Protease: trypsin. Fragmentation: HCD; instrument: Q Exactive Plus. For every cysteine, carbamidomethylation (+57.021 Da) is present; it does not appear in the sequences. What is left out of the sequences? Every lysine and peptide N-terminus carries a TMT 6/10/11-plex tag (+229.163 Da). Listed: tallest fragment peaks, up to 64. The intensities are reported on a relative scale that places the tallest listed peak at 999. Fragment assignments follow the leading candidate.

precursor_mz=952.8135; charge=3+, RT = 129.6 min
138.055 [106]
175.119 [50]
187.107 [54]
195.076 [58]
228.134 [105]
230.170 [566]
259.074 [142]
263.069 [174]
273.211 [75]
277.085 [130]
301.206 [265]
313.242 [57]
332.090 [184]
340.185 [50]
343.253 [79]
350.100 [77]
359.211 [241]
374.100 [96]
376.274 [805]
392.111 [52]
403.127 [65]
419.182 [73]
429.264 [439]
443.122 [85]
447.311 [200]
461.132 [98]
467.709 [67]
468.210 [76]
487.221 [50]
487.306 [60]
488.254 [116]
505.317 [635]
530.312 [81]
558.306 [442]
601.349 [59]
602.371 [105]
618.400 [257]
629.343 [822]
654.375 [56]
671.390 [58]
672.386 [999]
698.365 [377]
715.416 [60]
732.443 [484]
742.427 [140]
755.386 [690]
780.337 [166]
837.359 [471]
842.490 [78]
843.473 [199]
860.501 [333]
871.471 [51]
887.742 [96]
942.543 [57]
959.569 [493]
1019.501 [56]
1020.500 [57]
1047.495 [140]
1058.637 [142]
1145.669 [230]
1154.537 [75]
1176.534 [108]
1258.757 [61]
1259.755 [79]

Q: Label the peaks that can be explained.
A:
- 230.170: tag ion
- 340.185: int(PLE)
- 376.274: y1
- 487.306: y2-H2O
- 505.317: y2
- 530.312: a3
- 558.306: b3
- 618.400: y3
- 715.416: y4-NH3
- 732.443: y4
- 842.490: y5-H2O
- 843.473: y5-NH3
- 860.501: y5
- 942.543: y6-NH3
- 959.569: y6
- 1058.637: y7
- 1145.669: y8
- 1258.757: y9
- 1259.755: y9+i

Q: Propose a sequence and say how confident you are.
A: QEACGPLEMDS(ph)ALSVVQNLEK (highly likely)

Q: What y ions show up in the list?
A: y1, y2, y3, y4, y5, y6, y7, y8 and y9.

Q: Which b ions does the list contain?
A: b3.

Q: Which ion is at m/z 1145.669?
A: m/z 1145.669 is due to y8, that is, the last 8 residues (SVVQNLEK), charge 1+.

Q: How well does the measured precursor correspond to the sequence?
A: The calculated value is m/z 952.8023, and the resulting error is +11.7 ppm.